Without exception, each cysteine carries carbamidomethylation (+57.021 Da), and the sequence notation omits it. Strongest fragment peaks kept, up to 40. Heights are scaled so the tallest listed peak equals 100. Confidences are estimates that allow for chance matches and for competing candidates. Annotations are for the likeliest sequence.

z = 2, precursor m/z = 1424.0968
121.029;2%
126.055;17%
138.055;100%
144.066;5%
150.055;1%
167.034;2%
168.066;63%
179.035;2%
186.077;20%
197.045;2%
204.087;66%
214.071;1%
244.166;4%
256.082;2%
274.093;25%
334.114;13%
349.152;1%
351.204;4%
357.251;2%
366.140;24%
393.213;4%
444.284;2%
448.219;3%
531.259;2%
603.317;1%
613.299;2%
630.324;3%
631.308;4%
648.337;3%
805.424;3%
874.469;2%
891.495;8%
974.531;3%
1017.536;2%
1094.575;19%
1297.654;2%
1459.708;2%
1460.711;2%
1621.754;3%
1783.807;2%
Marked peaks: y2 244.166, y3 357.251, y4 444.284, b3 349.152, b4 448.219, b6 648.337, b6-H2O 630.324, b6-NH3 631.308, HexNAc fragment oxonium 138.055, HexNAc fragment oxonium 144.066, HexNAc-2H2O oxonium 168.066, HexNAc-H2O oxonium 186.077, HexNAc oxonium 204.087, NeuAc-H2O oxonium 274.093, HexHexNAc oxonium 366.140, Y0 891.495, Y1 1094.575, Y2 1297.654, Y3 1459.708, Y4 1621.754, Y5 1783.807, Y3 M+1 1460.711
Best hit: YANVSLPK, glycosylated (about 1955 Da of glycan, composition uncertain), taking the precursor as the M+1 isotope peak (confidence 90%)
Precursor neutral mass: 2846.179 Da

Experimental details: Sample source (organism): Equus caballus. The sample: material: synovial fluid; extract: native (no depletion). For digestion, trypsin was used. Run on Q Exactive.